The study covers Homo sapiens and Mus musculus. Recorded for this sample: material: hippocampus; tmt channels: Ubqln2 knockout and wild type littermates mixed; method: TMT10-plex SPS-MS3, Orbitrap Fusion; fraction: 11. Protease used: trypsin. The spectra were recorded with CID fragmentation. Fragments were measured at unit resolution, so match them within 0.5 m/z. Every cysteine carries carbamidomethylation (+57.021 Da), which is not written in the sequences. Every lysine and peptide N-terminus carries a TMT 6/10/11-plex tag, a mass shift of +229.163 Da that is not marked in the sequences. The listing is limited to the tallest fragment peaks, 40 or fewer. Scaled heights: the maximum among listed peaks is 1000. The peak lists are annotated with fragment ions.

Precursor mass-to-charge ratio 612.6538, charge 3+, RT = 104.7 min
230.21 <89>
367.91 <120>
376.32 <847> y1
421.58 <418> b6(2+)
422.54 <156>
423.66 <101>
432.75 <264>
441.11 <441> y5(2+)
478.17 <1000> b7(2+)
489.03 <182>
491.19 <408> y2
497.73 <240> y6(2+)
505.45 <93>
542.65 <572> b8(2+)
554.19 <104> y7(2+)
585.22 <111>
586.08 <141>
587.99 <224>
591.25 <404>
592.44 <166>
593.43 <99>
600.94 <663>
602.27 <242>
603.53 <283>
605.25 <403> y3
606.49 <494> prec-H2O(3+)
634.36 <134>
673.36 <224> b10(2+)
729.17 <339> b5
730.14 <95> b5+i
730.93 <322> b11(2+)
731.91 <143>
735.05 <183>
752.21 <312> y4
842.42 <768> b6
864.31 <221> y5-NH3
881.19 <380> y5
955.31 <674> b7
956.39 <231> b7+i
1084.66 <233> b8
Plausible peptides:
* ESPADLLEM(+15.99)NDK	99%
Mods: oxidation on M9; Theoretical neutral mass: 1834.9388 Da; From protein: Reticulon-3 (Rtn3, Q9ES97); Location: 269-280